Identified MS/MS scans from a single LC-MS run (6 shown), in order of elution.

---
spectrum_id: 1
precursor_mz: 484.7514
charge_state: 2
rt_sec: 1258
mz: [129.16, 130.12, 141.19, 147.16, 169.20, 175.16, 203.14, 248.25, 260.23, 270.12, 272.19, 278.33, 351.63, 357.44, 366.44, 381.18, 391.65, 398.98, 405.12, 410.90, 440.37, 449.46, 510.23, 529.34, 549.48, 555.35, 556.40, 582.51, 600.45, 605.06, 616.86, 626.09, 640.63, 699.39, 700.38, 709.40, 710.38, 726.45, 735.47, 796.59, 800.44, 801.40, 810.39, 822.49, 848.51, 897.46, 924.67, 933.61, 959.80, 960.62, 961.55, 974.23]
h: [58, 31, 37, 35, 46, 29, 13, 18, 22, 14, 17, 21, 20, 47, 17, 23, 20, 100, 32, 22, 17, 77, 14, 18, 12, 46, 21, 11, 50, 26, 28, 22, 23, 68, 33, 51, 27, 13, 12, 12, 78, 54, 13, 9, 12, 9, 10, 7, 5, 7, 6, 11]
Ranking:
#1 APTGSPWPR	99%
Modifications: none; Bonds covered: 6 of 8; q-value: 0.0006; Protein's organism: Mus musculus; Observed mass: 967.488 Da
Fragment ions:
* 800.44 = y(7)+
* 449.46 = y(8)++
* 699.39 = y(6)+
* 555.35 = y(4)+
* 169.20 = b(2)+
* 141.19 = a(2)+
* 700.38 = y(6)+ M+1
* 175.16 = y(1)+
* 556.40 = y(4)+ M+1
* 278.33 = y(4)++
* 440.37 = y(3)-H2O+ or y(8)-H2O++
* 272.19 = y(2)+
* 270.12 = b(3)+
* 897.46 = y(8)+

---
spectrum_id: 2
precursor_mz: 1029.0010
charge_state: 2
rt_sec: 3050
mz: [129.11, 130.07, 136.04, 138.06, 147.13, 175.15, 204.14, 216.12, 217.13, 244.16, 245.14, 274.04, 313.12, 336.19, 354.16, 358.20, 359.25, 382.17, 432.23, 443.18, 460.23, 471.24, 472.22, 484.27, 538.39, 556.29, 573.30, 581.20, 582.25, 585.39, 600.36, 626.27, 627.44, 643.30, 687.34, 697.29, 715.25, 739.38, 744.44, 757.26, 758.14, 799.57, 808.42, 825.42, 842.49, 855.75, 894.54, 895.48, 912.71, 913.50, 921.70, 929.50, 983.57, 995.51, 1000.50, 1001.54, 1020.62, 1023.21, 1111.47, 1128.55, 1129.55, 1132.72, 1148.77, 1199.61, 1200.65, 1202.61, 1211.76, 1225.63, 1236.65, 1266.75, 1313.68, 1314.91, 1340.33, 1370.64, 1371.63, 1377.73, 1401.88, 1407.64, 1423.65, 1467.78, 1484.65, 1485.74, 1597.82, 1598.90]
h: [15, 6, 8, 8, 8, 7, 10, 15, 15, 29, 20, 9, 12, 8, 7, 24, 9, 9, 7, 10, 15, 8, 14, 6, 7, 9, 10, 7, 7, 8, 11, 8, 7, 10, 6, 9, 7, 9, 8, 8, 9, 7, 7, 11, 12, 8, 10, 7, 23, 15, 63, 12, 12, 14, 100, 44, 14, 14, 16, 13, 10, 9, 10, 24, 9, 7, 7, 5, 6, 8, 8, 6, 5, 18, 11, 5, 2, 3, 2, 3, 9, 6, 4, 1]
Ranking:
#1 TNPFLNGNAQPSTDELNPK	99%
Modifications: none; Bonds covered: 15 of 18; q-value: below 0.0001; Protein's organism: Mus musculus; Observed mass: 2055.987 Da
Fragment ions:
* 1000.50 = y(9)+
* 921.70 = y(17)++
* 1001.54 = y(9)+ M+1
* 244.16 = y(2)+
* 358.20 = y(3)+
* 1199.61 = y(11)+
* 1370.64 = y(13)+
* 1111.47 = y(10)-NH3+
* 129.11 = y(1)-H2O+
* 460.23 = b(4)+
* 216.12 = b(2)+
* 1128.55 = y(10)+
* 929.50 = b(9)+
* 313.12 = b(3)+
* 983.57 = y(9)-NH3+
* 1371.63 = y(13)+ M+1
* 600.36 = y(5)+
* 1129.55 = y(10)+ M+1
* 573.30 = b(5)+
* 443.18 = b(4)-NH3+
* 697.29 = y(6)-H2O+
* 1484.65 = y(14)+
* 1200.65 = y(11)+ M+1
* 556.29 = b(5)-NH3+
* 1313.68 = y(12)+
* 471.24 = y(4)+
* 744.44 = b(7)+
* 147.13 = y(1)+
* 715.25 = y(6)+
* 582.25 = y(5)-H2O+
* 432.23 = a(4)+
* 687.34 = b(6)+
* 1485.74 = y(14)+ M+1
* 1597.82 = y(15)+
* 1467.78 = y(14)-NH3+
* 1598.90 = y(15)+ M+1

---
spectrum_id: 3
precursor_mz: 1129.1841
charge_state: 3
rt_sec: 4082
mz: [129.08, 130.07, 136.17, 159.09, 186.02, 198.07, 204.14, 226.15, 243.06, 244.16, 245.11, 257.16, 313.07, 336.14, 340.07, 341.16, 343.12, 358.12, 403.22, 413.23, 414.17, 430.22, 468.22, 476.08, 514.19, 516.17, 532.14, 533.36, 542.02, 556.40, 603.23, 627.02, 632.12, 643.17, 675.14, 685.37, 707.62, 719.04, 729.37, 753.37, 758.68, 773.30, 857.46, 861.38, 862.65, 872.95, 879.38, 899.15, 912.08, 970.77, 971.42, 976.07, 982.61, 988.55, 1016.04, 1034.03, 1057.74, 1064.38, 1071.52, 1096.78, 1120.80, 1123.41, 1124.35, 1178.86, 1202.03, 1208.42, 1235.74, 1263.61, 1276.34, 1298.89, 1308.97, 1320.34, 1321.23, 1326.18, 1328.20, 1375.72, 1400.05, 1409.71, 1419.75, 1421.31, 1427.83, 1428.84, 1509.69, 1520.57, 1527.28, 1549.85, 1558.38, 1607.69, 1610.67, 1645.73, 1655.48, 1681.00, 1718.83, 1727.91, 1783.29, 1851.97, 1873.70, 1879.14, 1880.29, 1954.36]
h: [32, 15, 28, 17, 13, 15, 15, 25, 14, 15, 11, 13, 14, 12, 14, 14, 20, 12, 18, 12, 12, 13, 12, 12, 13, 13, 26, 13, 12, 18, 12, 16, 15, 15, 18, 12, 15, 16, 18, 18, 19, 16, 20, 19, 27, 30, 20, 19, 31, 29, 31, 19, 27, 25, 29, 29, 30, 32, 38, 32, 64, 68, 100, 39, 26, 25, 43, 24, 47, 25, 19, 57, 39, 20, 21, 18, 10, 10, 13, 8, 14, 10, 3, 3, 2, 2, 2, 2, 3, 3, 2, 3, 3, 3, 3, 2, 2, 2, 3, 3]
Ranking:
#1 [+42.0106]-MDKDSQGLLDSSLMASGTASRSEDEESLAGQK	95%
Modifications: acetylation on the N-terminus; Bonds covered: 13 of 31; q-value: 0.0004; Protein's organism: Mus musculus; Observed mass: 3384.530 Da
Fragment ions:
* 1123.41 = precursor-H2O+++
* 1120.80 = y(22)++
* 1320.34 = y(26)++
* 1178.86 = y(23)++
* 1071.52 = y(31)+++
* 129.08 = y(1)-H2O+
* 912.08 = y(18)++
* 1034.03 = y(20)++
* 532.14 = b(4)+
* 861.38 = y(8)+ or b(16)++
* 976.07 = b(19)++
* 403.22 = y(4)+
* 675.14 = y(12)++
* 729.37 = b(6)-H2O+
* 1427.83 = y(28)++
* 516.17 = y(5)+
* 257.16 = y(2)-H2O+
* 514.19 = b(4)-H2O+
* 603.23 = y(6)+
* 1607.69 = y(15)+

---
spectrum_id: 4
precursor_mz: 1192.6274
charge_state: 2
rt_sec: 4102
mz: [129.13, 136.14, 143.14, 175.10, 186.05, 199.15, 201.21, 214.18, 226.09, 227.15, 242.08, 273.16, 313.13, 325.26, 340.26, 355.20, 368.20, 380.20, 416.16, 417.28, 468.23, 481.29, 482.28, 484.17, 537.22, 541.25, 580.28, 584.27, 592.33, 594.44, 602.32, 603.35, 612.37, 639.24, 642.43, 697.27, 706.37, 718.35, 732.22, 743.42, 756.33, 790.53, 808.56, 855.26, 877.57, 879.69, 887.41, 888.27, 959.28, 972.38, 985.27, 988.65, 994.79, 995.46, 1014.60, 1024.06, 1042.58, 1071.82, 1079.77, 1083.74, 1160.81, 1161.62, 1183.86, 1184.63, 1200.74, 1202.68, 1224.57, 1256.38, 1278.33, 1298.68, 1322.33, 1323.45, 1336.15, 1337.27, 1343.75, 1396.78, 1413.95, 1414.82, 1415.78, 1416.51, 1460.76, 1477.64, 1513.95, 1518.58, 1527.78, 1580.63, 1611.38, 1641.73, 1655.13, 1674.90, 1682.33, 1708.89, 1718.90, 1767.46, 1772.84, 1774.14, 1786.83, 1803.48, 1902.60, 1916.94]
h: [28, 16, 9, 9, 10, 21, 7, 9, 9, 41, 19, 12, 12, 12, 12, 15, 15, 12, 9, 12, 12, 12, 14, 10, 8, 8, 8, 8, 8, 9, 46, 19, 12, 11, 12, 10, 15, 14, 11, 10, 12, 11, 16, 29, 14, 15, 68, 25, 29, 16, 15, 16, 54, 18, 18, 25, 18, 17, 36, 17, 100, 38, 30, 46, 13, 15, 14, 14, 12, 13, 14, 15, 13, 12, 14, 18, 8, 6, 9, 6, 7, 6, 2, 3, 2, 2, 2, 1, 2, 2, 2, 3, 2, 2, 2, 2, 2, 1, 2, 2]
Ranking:
#1 IILQGSPVVQM[+15.9949]AEDAVDGERLK	90%
Modifications: oxidation on M11; Bonds covered: 10 of 21; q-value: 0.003; Protein's organism: Mus musculus; Observed mass: 2383.240 Da
Fragment ions:
* 887.41 = y(8)+
* 602.32 = y(5)+
* 227.15 = b(2)+
* 1079.77 = y(20)++
* 1183.86 = precursor-H2O++
* 959.28 = y(18)++
* 129.13 = y(1)-H2O+
* 888.27 = y(8)+ M+1
* 199.15 = a(2)+
* 603.35 = y(5)+ M+1
* 242.08 = y(2)-H2O+
* 808.56 = b(8)+
* 1202.68 = y(11)+
* 468.23 = b(4)+
* 340.26 = b(3)+
* 612.37 = b(6)+
* 790.53 = b(8)-H2O+
* 416.16 = y(3)+
* 594.44 = b(6)-H2O+
* 1460.76 = y(13)-NH3+
* 1477.64 = y(13)+
* 1772.84 = y(16)+
* 1916.94 = y(18)+

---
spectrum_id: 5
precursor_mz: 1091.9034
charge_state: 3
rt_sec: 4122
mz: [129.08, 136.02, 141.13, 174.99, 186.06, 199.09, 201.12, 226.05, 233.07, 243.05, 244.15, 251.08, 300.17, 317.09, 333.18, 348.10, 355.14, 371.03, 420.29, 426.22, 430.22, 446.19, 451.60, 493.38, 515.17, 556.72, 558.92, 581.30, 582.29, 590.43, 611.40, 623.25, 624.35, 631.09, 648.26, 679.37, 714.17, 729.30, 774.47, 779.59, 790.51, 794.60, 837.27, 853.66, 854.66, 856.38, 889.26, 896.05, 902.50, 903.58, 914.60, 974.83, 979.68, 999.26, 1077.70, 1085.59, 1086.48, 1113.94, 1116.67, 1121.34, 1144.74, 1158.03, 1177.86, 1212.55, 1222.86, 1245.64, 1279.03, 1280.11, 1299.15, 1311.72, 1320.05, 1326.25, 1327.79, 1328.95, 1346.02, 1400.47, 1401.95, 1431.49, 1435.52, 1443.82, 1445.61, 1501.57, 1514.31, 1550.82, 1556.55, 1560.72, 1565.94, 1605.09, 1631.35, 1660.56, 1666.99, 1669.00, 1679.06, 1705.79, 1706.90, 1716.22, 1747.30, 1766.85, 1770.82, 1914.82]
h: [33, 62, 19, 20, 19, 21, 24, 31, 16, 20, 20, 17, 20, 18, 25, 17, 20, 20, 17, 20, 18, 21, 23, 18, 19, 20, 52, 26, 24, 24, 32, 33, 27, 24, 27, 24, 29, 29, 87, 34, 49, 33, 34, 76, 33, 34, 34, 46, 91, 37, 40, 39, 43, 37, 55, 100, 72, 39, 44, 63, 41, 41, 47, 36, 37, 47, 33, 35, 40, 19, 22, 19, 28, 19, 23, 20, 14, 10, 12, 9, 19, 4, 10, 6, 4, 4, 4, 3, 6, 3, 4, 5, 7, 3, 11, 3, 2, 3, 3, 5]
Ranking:
#1 APPYREPSWGSPATAPYSLETLKGGTILGTR	90%
Modifications: none; Bonds covered: 11 of 30; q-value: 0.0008; Protein's organism: Mus musculus; Observed mass: 3272.688 Da
Fragment ions:
* 902.50 = y(9)+
* 774.47 = y(8)+
* 853.66 = y(16)++
* 136.02 = immonium Y
* 558.92 = y(11)++
* 1245.64 = y(12)+
* 1116.67 = y(11)+
* 974.83 = y(19)++
* 903.58 = y(9)+ M+1
* 889.26 = y(17)++
* 1279.03 = b(24)++
* 333.18 = y(3)+
* 446.19 = y(4)+
* 174.99 = y(1)+
* 141.13 = a(2)+
* 1705.79 = y(16)+

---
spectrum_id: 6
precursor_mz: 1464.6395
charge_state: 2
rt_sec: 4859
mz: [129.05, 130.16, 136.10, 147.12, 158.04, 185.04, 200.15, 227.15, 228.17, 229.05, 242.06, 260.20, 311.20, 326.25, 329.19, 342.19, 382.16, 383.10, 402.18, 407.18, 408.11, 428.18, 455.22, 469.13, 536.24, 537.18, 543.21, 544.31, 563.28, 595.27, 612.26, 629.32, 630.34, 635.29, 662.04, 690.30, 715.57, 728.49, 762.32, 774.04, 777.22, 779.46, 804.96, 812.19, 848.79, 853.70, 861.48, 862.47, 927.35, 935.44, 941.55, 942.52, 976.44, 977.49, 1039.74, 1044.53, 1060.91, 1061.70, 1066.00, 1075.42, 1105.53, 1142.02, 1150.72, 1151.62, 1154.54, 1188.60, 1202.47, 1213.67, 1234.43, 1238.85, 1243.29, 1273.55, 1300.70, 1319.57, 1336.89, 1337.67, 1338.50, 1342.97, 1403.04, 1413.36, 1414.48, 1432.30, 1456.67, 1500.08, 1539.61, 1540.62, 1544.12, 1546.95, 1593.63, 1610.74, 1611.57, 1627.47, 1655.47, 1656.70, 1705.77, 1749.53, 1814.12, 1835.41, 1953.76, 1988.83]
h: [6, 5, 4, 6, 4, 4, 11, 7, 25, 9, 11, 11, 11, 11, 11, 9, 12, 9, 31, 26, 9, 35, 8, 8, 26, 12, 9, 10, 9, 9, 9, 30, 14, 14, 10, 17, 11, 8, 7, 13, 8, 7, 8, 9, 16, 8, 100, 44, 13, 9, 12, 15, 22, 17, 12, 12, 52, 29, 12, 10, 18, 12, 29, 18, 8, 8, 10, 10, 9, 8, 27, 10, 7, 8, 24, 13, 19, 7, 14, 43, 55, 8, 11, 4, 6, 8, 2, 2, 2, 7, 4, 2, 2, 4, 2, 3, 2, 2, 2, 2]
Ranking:
#1 NLTANDPSQDYVASDCEEDPEVEFLK	99%
Modifications: none; Bonds covered: 15 of 25; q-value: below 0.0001; Protein's organism: Mus musculus; Observed mass: 2927.264 Da
Fragment ions:
* 861.48 = y(7)+
* 862.47 = y(7)+ M+1
* 629.32 = b(6)+
* 1150.72 = y(20)++
* 407.18 = y(3)+
* 536.24 = y(4)+
* 228.17 = b(2)+
* 976.44 = y(8)+
* 1105.53 = y(9)+
* 977.49 = y(8)+ M+1
* 630.34 = b(6)+ M+1
* 635.29 = y(5)+
* 941.55 = b(9)+
* 537.18 = y(4)+ M+1
* 382.16 = b(4)-H2O+
* 311.20 = b(3)-H2O+
* 200.15 = a(2)+
* 329.19 = b(3)+
* 260.20 = y(2)+
* 1202.47 = b(11)-NH3+
* 612.26 = b(6)-NH3+
* 408.11 = y(3)+ M+1
* 1234.43 = y(10)+
* 1319.57 = y(11)-H2O+
* 1610.74 = y(14)+
* 147.12 = y(1)+
* 129.05 = y(1)-H2O+
* 1539.61 = y(13)+
* 136.10 = immonium Y
* 1611.57 = y(14)+ M+1
* 1593.63 = y(14)-NH3+

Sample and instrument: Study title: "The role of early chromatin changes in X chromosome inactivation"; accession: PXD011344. Sample: Mus musculus. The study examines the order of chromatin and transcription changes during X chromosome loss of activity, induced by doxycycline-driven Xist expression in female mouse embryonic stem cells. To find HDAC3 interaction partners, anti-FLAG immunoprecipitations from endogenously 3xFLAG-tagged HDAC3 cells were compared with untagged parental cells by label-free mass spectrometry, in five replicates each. Recorded for this sample: strain: TX1072 female embryonic stem cell line or derived clone; material: embryonic stem cell nuclear extract; extract: anti-FLAG immunoprecipitation, on-bead digest. enzyme=trypsin. Setup: Orbitrap Fusion, HCD. Fragments were measured at unit resolution, so match them within 0.5 m/z.